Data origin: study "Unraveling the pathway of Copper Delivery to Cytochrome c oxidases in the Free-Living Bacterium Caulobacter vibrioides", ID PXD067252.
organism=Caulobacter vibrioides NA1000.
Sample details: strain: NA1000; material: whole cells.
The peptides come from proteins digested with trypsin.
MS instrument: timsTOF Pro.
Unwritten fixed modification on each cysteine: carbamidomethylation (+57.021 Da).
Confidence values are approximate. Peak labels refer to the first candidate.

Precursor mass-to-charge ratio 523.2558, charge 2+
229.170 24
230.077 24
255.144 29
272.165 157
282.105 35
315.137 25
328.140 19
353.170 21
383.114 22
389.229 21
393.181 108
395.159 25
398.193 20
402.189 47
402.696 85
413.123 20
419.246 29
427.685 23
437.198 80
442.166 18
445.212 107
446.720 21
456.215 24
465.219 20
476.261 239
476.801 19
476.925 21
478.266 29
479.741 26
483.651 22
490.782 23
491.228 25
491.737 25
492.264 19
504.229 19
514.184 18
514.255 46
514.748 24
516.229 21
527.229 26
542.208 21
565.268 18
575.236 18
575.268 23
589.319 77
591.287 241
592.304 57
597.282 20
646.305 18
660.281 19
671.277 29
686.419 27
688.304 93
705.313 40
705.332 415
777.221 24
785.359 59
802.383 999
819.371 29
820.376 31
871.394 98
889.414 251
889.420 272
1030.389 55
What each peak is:
476.261: y4
591.287: y5
705.332: y6
353.170: y6++
802.383: y7
889.414: y8
445.212: y8++
871.394: b9
255.144: y2-NH3
688.304: y6-NH3
785.359: y7-NH3
393.181: y7-NH3++
514.255: precursor-H2O++
514.748: precursor-NH3++
230.077: internal-ND
Best match: GVSPNDGFPR - 99%
Modifications: none | Molecular formula: C45H68N14O15 | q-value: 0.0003 | Protein match: Acyl-CoA thioesterase 2 (CCNA_03764, A0A0H3CDZ4) | Residues: 23-32 | Protein's organism: Caulobacter vibrioides